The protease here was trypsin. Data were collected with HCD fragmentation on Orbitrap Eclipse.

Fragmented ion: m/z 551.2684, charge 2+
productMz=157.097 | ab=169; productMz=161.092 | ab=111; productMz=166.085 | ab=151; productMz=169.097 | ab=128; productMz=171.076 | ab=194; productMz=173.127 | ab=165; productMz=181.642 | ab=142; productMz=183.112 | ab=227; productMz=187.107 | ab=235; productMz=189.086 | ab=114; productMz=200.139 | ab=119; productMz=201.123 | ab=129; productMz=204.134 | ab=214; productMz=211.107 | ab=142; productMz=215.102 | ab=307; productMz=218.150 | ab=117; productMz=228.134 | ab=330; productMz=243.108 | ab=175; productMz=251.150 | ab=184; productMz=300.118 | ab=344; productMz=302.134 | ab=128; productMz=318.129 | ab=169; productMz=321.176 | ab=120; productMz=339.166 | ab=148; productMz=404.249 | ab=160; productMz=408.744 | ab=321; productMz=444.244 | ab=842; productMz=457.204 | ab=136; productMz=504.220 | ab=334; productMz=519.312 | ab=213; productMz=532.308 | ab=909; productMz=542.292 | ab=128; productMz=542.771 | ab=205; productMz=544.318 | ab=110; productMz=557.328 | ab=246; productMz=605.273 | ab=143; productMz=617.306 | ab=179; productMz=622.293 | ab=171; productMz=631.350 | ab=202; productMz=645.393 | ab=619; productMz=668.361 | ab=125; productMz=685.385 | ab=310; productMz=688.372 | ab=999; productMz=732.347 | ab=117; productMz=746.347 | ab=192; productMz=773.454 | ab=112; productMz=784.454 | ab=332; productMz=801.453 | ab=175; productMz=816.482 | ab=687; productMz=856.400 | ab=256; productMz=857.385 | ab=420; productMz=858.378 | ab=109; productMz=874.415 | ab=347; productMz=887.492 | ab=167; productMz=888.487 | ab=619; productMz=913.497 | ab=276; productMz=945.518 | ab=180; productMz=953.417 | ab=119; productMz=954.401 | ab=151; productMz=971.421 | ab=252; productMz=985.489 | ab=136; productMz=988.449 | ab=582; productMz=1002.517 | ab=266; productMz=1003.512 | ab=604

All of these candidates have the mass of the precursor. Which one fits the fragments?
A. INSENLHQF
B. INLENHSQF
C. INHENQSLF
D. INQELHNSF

Pick D, INQELHNSF.

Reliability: 0.99
Annotation:
ion	m/z
y1+	166.085
a2+	200.139
b2-NH3+	211.107
b2+	228.134
b3-NH3+	339.166
y4+	504.220
y5+	617.306
y6+	746.347
y7-H2O+	856.400
y7-NH3+	857.385
y7+	874.415
y8-NH3+	971.421
y8+	988.449